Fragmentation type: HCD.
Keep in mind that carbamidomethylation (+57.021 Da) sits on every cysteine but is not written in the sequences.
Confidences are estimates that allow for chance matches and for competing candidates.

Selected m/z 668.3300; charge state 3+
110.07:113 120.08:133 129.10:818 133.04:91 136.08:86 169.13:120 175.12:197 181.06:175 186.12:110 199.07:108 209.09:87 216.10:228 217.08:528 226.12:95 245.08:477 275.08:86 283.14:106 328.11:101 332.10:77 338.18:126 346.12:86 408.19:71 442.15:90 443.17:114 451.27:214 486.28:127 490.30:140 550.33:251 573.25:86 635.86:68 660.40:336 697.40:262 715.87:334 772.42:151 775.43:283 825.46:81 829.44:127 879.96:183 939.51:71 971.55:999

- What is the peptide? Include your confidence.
  1. DETNICNGKPVDGLTTLR | 90%

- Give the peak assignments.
  * 971.55 = y9
* 217.08 = a2
* 245.08 = b2
* 660.40 = y6
* 715.87 = y13++
* 775.43 = y7
* 216.10 = int(TN)
* 175.12 = y1
* 879.96 = y16++
* 772.42 = y14++
* 490.30 = y4
* 829.44 = y15++
* 486.28 = y9++
* 186.12 = y3-H2O++
* 328.11 = b3-H2O
* 133.04 = immonium C(cam)
* 573.25 = b5
* 346.12 = b3
* 275.08 = int(CN)
* 332.10 = int(CNG)
* 635.86 = y12++

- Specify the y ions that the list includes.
  y1, y4, y6, y7, y9, y12, y13, y14, y15 and y16.